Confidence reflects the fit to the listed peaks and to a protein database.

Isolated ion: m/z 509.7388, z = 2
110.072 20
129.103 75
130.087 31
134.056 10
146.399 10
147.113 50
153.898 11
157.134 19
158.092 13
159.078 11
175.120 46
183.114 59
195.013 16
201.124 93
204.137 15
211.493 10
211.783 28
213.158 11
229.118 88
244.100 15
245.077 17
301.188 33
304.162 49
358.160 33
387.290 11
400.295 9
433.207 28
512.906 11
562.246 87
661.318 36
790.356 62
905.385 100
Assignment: LDEVEEER
Conf.: 0.99
Other candidates: n/a
Monoisotopic mass: 1017.4615 Da
Mass error: +1.5 ppm
Intensity explained: 59%
Backbone bonds with an ion: 7 of 7
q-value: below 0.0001
Organism: Bacillus subtilis
Residues whose order the peaks leave open: none
Assignments: 158.092 y1-NH3, 175.120 y1, 201.124 a2, 229.118 b2, 245.077 int DE, 304.162 y2, 358.160 b3, 433.207 y3, 562.246 y4, 661.318 y5, 790.356 y6, 905.385 y7

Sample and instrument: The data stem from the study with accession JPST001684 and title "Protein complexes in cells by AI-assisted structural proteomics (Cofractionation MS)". The sample comes from Bacillus subtilis subsp. subtilis str. 168. Proteins were proteolysed with trypsin. For these measurements the instrument was Q Exactive.